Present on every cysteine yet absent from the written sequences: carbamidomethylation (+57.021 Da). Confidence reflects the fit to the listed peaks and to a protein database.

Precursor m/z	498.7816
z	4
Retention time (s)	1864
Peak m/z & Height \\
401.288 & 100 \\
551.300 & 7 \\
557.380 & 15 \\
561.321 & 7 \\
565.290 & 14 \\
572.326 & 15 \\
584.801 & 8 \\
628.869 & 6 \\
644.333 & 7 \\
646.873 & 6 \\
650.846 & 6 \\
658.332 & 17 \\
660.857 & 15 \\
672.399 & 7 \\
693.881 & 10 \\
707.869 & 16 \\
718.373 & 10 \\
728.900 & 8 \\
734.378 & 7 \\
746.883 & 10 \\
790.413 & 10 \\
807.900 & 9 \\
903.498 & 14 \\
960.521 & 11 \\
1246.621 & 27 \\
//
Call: FVDDKKGFVLGNDGVLLR
Estimated confidence: very likely
Modified residues: none
Chemical formula: C91H146N24O26
Monoisotopic mass: 1991.0840 Da
Precursor error: +6.7 ppm
Precursor neutral mass: 1991.097 Da
Stretches of unproven order: F1-G7, F8-N12, L16-R18
Peak assignments: y3+ 401.29, y5+ 557.38, b12++ 660.86, y6+ 672.40, b13++ 718.37, b14++ 746.88, b7+ 790.41

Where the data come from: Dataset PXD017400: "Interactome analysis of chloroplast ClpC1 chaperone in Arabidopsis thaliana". Taxonomy: Arabidopsis thaliana. Sample details: material: rosette leaf, StrepTactin affinity eluate. The digest was prepared with trypsin. The instrument in this experiment was Q Exactive.